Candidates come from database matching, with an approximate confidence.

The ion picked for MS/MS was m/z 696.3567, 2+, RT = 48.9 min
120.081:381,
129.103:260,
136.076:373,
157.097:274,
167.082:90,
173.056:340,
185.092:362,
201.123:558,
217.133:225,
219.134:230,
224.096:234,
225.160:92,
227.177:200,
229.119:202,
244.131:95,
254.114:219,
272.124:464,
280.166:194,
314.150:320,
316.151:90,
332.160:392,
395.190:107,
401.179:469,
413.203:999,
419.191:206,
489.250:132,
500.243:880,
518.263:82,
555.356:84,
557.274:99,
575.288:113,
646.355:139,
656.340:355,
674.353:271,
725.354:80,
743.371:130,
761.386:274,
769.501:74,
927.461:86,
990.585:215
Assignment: SPFSVGVSPSLDLS (secure)
Elemental formula: C62H98N14O22
Calculated monoisotopic mass: 1390.6980 Da
Matched intensity: 75%
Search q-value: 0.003
Protein match: Filamin-A (Flna, Q8BTM8)
Residues: 959-972
Species: Mus musculus
Cleavage: one end was not made by the enzyme
Order not shown by the fragments: S1-P2, P9-D12, L13-S14
Fragment matches:
m/z 120.081: imm. F
m/z 157.097: a2
m/z 167.082: b2-H2O
m/z 185.092: b2
m/z 201.123: y2-H2O
m/z 219.134: y2
m/z 229.119: int. LD
m/z 244.131: int. SVG
m/z 254.114: int. SPS-H2O
m/z 272.124: int. SPS
m/z 314.150: b3-H2O
m/z 316.151: y3-H2O
m/z 332.160: b3
m/z 401.179: b4-H2O
m/z 413.203: int. PSLD
m/z 419.191: b4
m/z 500.243: b5-H2O
m/z 518.263: b5
m/z 557.274: b6-H2O
m/z 575.288: b6
m/z 646.355: a7
m/z 656.340: b7-H2O
m/z 674.353: b7
m/z 743.371: b8-H2O
m/z 761.386: b8
m/z 927.461: b10-H2O

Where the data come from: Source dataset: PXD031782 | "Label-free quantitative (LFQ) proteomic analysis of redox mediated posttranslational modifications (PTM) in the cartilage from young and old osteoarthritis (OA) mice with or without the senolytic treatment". In terms of species, the sample is from Mus musculus. Recorded for this sample: strain: C57BL/6; material: knee joint cartilage; health: osteoarthritis (anterior cruciate ligament transection). Proteins were digested with trypsin. Spectrometer: Q Exactive HF.